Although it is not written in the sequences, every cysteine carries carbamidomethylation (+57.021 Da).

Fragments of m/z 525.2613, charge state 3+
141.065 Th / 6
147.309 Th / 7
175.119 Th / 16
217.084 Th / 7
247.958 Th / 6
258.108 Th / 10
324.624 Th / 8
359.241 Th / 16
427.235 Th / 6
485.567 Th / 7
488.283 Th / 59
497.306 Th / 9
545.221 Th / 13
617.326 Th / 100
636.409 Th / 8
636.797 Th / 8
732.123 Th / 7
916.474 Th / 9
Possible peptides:
1) TDEQALGEIEEAIR [99%]
Elemental formula: C65H108N18O27 | Monoisotopic mass: 1572.7631 Da | Error: -0.7 ppm | Bond coverage: 7 of 13 | Observed mass: 1572.762 Da | Order taken from the database: T1-D2, E3-A5, G7-I9, A12-I13
Identified fragments:
175.119  y1
359.241  y3
488.283  y4
617.326  y5
916.474  y8
217.084  b2
545.221  b5
258.108  internal EQ

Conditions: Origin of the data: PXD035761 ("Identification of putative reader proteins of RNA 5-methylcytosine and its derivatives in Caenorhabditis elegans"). Material from Caenorhabditis elegans was analysed. The digestion used trypsin. Data acquired on Q Exactive. Fragment peaks have been charge-reduced to 1+ wherever their charge could be determined.